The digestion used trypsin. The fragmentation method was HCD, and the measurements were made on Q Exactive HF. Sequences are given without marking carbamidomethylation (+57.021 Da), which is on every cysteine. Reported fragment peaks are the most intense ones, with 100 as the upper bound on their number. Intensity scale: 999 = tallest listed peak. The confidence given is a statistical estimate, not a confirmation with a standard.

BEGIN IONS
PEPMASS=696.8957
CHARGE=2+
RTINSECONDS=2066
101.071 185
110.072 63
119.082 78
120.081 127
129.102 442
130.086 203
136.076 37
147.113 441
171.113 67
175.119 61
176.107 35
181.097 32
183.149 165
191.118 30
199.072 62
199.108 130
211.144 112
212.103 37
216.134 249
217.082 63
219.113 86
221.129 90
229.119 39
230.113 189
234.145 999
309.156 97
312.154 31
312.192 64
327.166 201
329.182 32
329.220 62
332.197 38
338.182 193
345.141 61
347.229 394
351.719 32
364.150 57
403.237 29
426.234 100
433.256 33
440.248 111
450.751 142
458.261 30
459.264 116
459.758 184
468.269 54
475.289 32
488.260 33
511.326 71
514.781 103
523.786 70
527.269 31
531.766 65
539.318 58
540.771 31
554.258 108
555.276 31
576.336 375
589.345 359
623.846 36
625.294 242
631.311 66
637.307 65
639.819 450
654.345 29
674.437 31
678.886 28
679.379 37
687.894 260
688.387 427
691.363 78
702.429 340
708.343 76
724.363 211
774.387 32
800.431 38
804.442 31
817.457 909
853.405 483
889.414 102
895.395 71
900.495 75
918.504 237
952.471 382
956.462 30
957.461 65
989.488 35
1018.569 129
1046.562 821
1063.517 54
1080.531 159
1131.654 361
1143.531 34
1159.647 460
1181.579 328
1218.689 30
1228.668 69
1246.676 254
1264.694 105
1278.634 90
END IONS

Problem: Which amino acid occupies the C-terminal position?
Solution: Lysine [K].

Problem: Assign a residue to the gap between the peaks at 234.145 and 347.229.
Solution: The gap amounts to 113.084; the matching residue is leucine or isoleucine (L/I) at residue mass 113.084.

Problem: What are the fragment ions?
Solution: {"234.145": "y2", "817.457": "b7", "1046.562": "b9", "1159.647": "b10", "129.102": "y1-H2O", "147.113": "y1", "688.387": "precursor-NH3²⁺", "347.229": "y3", "576.336": "y5", "1131.654": "a10", "589.345": "b5", "702.429": "b6", "687.894": "precursor-H2O²⁺", "1246.676": "b11", "216.134": "y2-H2O", "918.504": "b8", "130.086": "y1-NH3", "230.113": "int TQ", "101.071": "immonium Q", "459.758": "b8²⁺", "450.751": "b8-H2O²⁺", "1018.569": "a9", "514.781": "b9-H2O²⁺", "691.363": "y6", "900.495": "b8-H2O", "523.786": "b9²⁺", "1228.668": "b11-H2O", "217.082": "int DT", "199.072": "int DT-H2O", "329.220": "y3-H2O", "345.141": "int DTQ", "229.119": "int ID", "800.431": "b7-NH3", "136.076": "immonium Y", "212.103": "int TQ-H2O", "623.846": "b11²⁺", "433.256": "b3", "351.719": "b6²⁺", "475.289": "y4", "329.182": "int QLS", "674.437": "a6", "804.442": "y7", "458.261": "y4-NH3", "1218.689": "a11"}

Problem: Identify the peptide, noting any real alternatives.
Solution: RLYGVIDTQLSK - firm

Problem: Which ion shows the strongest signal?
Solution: Ion y2 is the peak at m/z 234.145: the last 2 residues (SK), charge 1+.

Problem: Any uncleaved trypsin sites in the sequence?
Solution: Cleavage did not occur after R1; the total is 1.

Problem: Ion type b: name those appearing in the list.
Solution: b3, b5, b6, b7, b8, b9, b10 and b11.

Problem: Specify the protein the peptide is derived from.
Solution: Glutathione S-transferase (H16_A1090, Q0KCP0), residues 138 to 149.